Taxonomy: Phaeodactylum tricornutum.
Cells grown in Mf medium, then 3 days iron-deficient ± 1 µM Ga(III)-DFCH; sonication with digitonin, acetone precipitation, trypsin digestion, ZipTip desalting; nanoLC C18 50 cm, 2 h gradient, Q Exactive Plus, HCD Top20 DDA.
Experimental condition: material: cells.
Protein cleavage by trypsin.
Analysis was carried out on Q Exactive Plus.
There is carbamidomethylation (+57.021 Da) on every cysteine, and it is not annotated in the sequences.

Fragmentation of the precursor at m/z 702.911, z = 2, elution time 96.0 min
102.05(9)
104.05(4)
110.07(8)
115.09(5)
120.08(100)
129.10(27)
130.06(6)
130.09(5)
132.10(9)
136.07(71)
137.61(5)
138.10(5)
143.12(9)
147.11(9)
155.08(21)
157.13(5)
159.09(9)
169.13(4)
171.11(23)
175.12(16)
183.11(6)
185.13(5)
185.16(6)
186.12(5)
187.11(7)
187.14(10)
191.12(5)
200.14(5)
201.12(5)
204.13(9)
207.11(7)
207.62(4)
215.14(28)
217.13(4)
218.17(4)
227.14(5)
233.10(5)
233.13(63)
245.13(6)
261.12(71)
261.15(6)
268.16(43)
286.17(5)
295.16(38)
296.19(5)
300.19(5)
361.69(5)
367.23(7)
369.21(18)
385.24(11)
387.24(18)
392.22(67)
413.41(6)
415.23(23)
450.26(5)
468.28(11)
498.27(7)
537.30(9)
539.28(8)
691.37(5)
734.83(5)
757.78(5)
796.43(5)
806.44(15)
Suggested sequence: VAITLTPGLFPYI 99%
Mods: none
Protein: Uncharacterized protein (PTTT1_LOCUS44295, A0A8J9X781)
Residues the ladder does not order: V1-A2, I3-T4, L5-T6, P7-L9
Fragment matches: 132.10 (y1), 295.16 (y2), 392.22 (y3), 539.28 (y4), 806.44 (y7), 171.11 (b2), 385.24 (b4), 367.23 (b4-H2O), 143.12 (a2), 268.16 (internal PGL), 286.17 (internal AIT), 369.21 (internal LTPG), 415.23 (internal PGLF), 120.08 (immonium F), 136.07 (immonium Y)